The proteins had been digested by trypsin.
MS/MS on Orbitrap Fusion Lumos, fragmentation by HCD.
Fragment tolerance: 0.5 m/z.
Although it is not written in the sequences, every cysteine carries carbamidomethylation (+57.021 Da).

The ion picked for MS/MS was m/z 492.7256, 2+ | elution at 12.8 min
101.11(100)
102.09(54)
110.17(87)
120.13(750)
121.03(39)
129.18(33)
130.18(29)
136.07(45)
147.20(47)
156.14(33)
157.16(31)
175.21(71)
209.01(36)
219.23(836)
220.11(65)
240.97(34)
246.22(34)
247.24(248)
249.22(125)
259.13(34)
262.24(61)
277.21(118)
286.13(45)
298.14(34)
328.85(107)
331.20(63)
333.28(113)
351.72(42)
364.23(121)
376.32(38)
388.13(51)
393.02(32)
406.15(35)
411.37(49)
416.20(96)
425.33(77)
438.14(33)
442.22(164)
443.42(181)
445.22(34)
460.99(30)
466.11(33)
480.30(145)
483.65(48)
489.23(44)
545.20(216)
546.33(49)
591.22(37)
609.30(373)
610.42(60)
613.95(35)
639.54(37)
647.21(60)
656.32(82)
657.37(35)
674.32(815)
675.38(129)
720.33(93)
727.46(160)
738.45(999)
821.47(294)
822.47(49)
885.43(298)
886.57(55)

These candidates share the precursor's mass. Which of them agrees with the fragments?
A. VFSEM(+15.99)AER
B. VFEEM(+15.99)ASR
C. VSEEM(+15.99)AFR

VFEEM(+15.99)ASR, candidate B.

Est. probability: 0.99
Peaks accounted for: 120.13 = imm(F), 175.21 = y1, 219.23 = a2, 247.24 = b2, 262.24 = y2, 333.28 = y3, 376.32 = b3, 443.42 = y7²⁺, 480.30 = y4, 609.30 = y5, 610.42 = y5 13C, 720.33 = y6-H2O, 738.45 = y6, 885.43 = y7, 886.57 = y7 13C